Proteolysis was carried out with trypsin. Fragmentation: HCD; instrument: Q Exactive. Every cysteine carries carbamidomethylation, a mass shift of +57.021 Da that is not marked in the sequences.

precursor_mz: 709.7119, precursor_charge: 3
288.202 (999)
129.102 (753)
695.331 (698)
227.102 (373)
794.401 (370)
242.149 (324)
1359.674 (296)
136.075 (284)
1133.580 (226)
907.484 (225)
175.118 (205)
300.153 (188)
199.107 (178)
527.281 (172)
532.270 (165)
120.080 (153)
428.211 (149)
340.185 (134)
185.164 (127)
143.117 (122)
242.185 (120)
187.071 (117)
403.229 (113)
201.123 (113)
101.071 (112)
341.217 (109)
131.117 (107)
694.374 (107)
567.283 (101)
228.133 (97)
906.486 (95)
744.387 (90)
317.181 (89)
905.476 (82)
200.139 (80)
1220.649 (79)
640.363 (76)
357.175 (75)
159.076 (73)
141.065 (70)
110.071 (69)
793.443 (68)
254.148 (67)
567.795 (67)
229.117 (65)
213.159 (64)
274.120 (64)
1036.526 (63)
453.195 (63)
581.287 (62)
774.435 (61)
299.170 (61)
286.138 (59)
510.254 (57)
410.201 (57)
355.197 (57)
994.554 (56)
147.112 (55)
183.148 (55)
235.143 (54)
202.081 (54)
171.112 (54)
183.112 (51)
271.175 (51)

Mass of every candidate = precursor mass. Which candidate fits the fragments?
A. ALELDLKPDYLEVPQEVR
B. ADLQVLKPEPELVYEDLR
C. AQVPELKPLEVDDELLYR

Choice B, ADLQVLKPEPELVYEDLR. Matched b and y ion counts: 4 for A, 18 for B and 2 for C.

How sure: 99%
Annotated peaks:
101.07	Q immonium
136.08	Y immonium
159.08	a2
175.12	y1
185.16	VL-CO internal
187.07	b2
199.11	PE-CO internal
200.14	QV-CO internal
201.12	DL-CO internal
213.16	VL internal
227.10	PE internal
228.13	QV internal
229.12	DL internal
242.15	LQ internal
242.19	LK internal
271.18	y2-NH3
288.20	y2
300.15	b3
340.19	PEL internal
341.22	LQV internal
355.20	KPE internal
357.18	DLQ internal
403.23	y3
410.20	b4-H2O
428.21	b4
453.20	PEPE internal
510.25	b5-NH3
527.28	b5
532.27	y4
640.36	b6
695.33	y5
744.39	y12++
794.40	y6
907.48	y7
994.55	b9
1036.53	y8
1133.58	y9
1220.65	b11
1359.67	y11